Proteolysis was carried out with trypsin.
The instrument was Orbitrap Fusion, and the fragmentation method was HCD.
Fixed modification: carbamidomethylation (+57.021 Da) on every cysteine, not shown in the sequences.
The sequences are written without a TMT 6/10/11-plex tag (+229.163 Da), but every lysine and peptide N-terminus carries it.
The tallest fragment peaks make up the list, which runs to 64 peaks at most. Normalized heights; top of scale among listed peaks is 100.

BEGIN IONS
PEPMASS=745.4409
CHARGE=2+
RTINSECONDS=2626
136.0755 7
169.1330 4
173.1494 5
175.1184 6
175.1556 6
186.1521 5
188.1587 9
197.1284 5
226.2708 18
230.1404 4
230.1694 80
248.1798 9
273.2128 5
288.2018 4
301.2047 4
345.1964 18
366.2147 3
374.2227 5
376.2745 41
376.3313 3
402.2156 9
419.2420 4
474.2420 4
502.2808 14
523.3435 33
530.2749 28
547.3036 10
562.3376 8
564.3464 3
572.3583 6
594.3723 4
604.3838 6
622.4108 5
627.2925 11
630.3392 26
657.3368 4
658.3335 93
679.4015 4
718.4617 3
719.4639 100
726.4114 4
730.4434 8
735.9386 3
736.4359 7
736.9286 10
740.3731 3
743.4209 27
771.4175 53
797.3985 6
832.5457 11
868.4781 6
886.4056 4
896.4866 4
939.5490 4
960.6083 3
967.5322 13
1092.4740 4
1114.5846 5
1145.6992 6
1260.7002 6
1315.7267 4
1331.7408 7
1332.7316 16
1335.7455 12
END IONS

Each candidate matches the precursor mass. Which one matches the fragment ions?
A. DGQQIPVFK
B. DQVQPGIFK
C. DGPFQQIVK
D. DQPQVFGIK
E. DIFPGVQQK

A, namely DGQQIPVFK. Per candidate, the matched b and y ions number 13 for A, 5 for B, 4 for C, 3 for D and 3 for E.

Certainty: very strong
Annotation: 376.2745 -> y1 | 523.3435 -> y2 | 622.4108 -> y3 | 719.4639 -> y4 | 832.5457 -> y5 | 960.6083 -> y6 | 345.1964 -> b1 | 402.2156 -> b2 | 530.2749 -> b3 | 658.3335 -> b4 | 771.4175 -> b5 | 868.4781 -> b6 | 967.5322 -> b7 | 374.2227 -> a2 | 502.2808 -> a3 | 630.3392 -> a4 | 743.4209 -> a5 | 939.5490 -> a7 | 736.4359 -> precursor-18^2 | 736.9286 -> precursor-17^2 | 169.1330 -> internal-PV-28 | 197.1284 -> internal-PV | 230.1694 -> tag ion